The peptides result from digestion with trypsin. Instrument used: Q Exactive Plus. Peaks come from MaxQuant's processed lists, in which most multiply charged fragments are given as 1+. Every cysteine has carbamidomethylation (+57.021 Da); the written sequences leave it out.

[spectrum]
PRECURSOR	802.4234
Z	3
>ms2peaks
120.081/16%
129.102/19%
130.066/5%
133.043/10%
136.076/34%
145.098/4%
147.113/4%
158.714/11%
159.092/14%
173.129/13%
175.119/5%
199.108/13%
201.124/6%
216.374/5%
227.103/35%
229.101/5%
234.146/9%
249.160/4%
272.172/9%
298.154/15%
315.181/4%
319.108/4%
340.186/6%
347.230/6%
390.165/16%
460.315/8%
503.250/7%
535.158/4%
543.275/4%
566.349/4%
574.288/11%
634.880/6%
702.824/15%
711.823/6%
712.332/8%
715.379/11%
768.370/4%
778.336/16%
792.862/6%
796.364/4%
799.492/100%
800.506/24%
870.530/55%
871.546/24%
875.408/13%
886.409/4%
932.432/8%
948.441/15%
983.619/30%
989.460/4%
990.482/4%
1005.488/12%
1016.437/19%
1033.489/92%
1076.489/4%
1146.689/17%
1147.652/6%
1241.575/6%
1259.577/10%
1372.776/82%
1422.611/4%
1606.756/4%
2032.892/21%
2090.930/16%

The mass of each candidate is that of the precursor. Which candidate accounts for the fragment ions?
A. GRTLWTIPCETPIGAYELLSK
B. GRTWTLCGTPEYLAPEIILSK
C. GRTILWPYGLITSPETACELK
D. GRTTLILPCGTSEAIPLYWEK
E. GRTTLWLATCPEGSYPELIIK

Selected: B, GRTWTLCGTPEYLAPEIILSK.

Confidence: 0.99
Assignments:
129.102: y1-H2O
133.043: C(cam) immonium
136.076: Y immonium
147.113: y1
159.092: W immonium
173.129: int(LS-CO)
199.108: int(TP)
201.124: int(LS)
227.103: int(PE)
234.146: y2
298.154: b3-NH3
315.181: b3
319.108: int(CGT)
340.186: int(PEI)
347.230: y3
390.165: int(PEY)
460.315: y4
503.250: int(PEYL)
574.288: int(PEYLA)
702.824: b12-H2O++
711.823: b12++
715.379: b6
768.370: b13++
799.492: y7
870.530: y8
875.408: b7
932.432: b8
983.619: y9
1005.488: a9
1033.489: b9
1146.689: y10
1241.575: b11-H2O
1259.577: b11
1372.776: y12
1606.756: b14